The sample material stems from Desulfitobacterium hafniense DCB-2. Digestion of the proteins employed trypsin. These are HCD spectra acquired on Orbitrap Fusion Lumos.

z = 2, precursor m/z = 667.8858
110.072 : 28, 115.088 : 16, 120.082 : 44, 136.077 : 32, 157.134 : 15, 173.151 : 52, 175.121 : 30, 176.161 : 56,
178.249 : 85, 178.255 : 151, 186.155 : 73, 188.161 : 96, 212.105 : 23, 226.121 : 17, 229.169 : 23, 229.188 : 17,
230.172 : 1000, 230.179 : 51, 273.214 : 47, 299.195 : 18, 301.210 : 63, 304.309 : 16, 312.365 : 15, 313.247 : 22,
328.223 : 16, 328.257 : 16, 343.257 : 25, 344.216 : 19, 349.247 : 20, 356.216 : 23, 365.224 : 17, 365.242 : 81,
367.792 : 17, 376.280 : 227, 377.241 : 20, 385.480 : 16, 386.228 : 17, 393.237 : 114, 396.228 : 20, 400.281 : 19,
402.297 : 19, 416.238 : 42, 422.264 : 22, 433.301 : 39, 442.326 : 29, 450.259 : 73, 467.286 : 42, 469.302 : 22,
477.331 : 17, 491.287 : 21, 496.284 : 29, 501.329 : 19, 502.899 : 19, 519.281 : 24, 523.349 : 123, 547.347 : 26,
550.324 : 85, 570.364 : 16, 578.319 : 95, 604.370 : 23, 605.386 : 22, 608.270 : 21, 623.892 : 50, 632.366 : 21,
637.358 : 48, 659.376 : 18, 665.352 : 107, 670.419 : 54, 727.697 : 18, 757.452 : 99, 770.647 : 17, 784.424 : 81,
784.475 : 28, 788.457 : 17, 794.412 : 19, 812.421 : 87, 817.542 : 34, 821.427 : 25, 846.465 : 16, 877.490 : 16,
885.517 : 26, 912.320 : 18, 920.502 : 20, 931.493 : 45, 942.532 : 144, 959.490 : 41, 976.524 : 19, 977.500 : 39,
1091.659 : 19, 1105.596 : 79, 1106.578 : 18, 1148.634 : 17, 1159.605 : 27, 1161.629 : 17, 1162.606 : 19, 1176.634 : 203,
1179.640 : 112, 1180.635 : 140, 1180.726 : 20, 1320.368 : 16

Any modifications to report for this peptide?
Yes, this peptide carries a TMT 6/10/11-plex tag on the N-terminus and a TMT 6/10/11-plex tag on K7.

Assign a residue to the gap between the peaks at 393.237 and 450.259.
The two peaks differ by 57.022; this matches glycine (G), residue mass 57.021.

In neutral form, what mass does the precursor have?
From (m/z − 1.00728) × 2 we get 1333.757 Da.

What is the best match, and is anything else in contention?
1. [+229.1629]-YGQSFFK[+229.1629] (very high)

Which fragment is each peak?
376.28: y1+, 523.35: y2+, 670.42: y3+, 757.45: y4+, 885.52: y5+, 942.53: y6+, 393.24: b1+, 450.26: b2+, 578.32: b3+, 665.35: b4+, 812.42: b5+, 959.49: b6+, 794.41: b5-H2O+, 365.24: a1+, 422.26: a2+, 550.32: a3+, 637.36: a4+, 784.42: a5+, 931.49: a6+, 659.38: prec-NH3++, 120.08: Imm-F, 136.08: Imm-Y, 230.17: tag ion

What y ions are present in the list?
y1, y2, y3, y4, y5 and y6.

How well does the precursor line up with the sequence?
Computed m/z 667.8791, giving +10.1 ppm error.